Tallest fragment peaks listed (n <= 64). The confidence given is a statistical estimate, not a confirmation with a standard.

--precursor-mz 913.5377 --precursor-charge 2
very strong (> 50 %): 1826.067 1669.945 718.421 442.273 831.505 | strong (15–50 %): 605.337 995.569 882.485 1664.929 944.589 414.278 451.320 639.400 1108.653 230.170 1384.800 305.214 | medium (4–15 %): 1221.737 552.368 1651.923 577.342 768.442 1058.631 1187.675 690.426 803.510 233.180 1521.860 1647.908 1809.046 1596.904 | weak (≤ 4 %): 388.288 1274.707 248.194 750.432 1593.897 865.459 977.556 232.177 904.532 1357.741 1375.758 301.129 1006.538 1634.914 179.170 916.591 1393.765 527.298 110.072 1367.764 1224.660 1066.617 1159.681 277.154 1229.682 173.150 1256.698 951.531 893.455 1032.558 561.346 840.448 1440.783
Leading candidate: [+304.2071]-HYLIINESTK[+304.2071] - confident
Mods: a TMTpro tag on the N-terminus and a TMTpro tag on K10
Formula: C71[13C]14H138N16[15N]4O23
Calculated monoisotopic mass: 1825.0595 Da
Precursor error: +0.7 ppm
Matched intensity: 76%
Bonds covered: 9 of 9
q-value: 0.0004
Protein: Myosin-binding protein C, cardiac-type-like (LOC103067958, A0A9F2R9T7)
Position in protein: 518-527
Observed mass: 1825.061 Da
Order not shown by the fragments: none
Ion assignments: imm(H) 110.072, internal-YL 277.154, whole tag 305.214, a1 414.278, b1 442.273, y1 451.320, y2 552.368, a2 577.342, b2 605.337, y3 639.400, a3 690.426, b3 718.421, y4-H2O 750.432, y4 768.442, a4 803.510, b4 831.505, y5-NH3 865.459, y5 882.485, prec-H2O++ 904.532, a5 916.591, b5 944.589, y6-H2O 977.556, y6 995.569, b6 1058.631, y7 1108.653, a7 1159.681, b7 1187.675, y8 1221.737, b8-H2O 1256.698, b8 1274.707, b9-H2O 1357.741, y9-NH3 1367.764, b9 1375.758, y9 1384.800, prec 1826.067

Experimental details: Organism: Python bivittatus. Recorded for this sample: material: heart ventricle tissue; mixed: pooled feeding timepoints (TMT multiplex). The proteins underwent trypsin digestion. The peptides were measured on Q Exactive HF-X. These are deconvoluted peaks, so an ion of higher charge, the precursor included, can appear at its 1+ m/z.